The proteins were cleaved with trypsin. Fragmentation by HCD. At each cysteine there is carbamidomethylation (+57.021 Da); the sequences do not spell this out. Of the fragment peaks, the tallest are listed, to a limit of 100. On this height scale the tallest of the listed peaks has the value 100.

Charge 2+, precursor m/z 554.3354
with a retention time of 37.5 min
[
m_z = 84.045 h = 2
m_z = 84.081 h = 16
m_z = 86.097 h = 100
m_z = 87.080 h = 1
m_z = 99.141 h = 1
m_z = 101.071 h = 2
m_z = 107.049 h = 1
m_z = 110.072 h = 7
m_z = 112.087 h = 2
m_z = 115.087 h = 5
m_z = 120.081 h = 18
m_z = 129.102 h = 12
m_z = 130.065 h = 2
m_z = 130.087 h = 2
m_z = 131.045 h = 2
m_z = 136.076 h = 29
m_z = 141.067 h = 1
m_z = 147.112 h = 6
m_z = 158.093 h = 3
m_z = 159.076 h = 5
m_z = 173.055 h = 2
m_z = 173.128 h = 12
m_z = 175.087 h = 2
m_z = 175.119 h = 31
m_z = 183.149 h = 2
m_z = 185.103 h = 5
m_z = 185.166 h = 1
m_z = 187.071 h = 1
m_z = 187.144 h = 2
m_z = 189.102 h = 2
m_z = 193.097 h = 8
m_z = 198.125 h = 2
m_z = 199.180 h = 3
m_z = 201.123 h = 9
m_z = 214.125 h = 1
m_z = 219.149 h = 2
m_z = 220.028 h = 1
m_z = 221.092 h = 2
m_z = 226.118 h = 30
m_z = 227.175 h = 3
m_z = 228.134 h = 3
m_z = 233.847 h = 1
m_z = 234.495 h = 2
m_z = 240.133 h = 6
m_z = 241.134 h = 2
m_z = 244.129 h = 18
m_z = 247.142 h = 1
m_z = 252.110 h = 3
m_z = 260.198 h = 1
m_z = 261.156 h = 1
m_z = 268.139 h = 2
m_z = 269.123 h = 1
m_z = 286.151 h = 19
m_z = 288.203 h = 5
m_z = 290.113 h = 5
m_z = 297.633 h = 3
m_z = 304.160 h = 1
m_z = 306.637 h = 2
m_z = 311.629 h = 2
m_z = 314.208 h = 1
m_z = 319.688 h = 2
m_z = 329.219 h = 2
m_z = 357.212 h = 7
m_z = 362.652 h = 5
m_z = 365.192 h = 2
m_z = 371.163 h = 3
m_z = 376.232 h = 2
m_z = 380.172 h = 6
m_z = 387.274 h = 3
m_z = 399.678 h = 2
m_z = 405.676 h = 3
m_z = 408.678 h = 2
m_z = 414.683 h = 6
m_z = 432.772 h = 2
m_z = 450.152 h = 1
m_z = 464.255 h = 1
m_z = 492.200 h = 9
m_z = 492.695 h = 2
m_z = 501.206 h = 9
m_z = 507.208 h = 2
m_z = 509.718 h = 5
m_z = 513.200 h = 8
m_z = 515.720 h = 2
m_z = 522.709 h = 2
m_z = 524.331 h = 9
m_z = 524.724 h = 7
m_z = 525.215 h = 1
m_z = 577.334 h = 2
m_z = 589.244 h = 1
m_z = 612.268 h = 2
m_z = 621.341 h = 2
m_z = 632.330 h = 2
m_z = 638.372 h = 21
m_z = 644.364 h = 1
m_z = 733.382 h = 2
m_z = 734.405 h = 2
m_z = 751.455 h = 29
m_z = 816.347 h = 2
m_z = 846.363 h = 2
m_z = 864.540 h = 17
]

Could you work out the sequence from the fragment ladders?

The precursor has m/z 554.3354 and charge 2+, which gives a neutral mass of 1106.656 Da.

Beginning at water plus a proton (19.018), read the y ions from the C-terminus:
y1 175.119: +156.101 = R
y2 288.203: +113.084 = L/I
y3 387.274: +99.071 = V
y4 524.331: +137.057 = H
y5 638.372: +114.041 = N
y6 751.455: +113.083 = L/I
y7 864.540: +113.085 = L/I
Gap from the last y ion to MH+: 243.12 = a gap that may be D + K, or R + S (this step gives no order)

b ladder as read from the N-terminus, with a proton (1.007) as the base:
b1 131.045: +130.038 = S with the terminal +43.01
b2 244.129: +113.084 = L/I
b3 357.212: +113.083 = L/I

Match = [Carbamyl]-SIILNHVIR, mass (calc.) = 1106.656 Da. These steps cannot tell L from I.

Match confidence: very strong
Peaks accounted for: imm(L/I) (86.10) | imm(H) (110.07) | imm(R-NH3) (112.09) | b1 (131.05) | y1-NH3 (158.09) | y1 (175.12) | internal II-CO (199.18) | b2-H2O (226.12) | internal II (227.18) | internal LN (228.13) | b2 (244.13) | internal NH (252.11) | y2 (288.20) | y5²⁺ (319.69) | a3 (329.22) | b3 (357.21) | internal LNH (365.19) | y6²⁺ (376.23) | y3 (387.27) | y7²⁺ (432.77) | y4 (524.33) | y5-NH3 (621.34) | y5 (638.37) | y6 (751.46) | y7 (864.54)